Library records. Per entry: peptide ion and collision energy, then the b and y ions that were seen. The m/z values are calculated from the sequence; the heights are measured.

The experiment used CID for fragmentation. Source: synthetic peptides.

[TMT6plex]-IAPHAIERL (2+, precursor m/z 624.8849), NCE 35
288.203 8 y2
324.705 9 b4 2+
343.254 22 b1
360.224 14 b5 2+
369.716 3 y6 2+
414.291 25 b2
416.766 4 b6 2+
417.246 4 y3
418.243 1 y7 2+
453.761 1 y8 2+
481.287 10 b7 2+
511.344 7 b3
530.330 4 y4
559.338 100 b8 2+
601.367 5 y5
648.403 5 b4
719.440 7 b5
738.426 2 y6
832.524 6 b6
835.478 37 y7
906.516 30 y8
961.567 11 b7

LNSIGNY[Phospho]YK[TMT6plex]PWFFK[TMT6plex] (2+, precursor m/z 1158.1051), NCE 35
376.276 11 y1
485.272 1 b5
523.344 12 y2
670.413 22 y3
737.437 2 y7 2+
842.344 4 b7
856.492 6 y4
858.951 13 y8 2+
896.937 4 b12 2+
915.973 14 y9 2+
944.484 51 y10 2+
953.545 100 y5
970.471 20 b13 2+
1001.026 16 y11 2+
1005.408 3 b8
1044.542 74 y12 2+
1101.563 32 y13 2+
1310.802 16 y6
1362.666 44 b9
1459.718 1 b10
1473.866 9 y7
1645.798 7 b11
1716.896 2 y8
1792.866 6 b12
1887.960 2 y10
1939.935 6 b13

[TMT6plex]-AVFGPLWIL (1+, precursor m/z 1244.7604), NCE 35
400.276 35 b2
547.344 59 b3
604.366 53 b4
641.402 5 y5
698.424 3 y6
701.418 16 b5
814.502 96 b6
845.492 4 y7
944.560 2 y8
1000.582 100 b7
1113.666 57 b8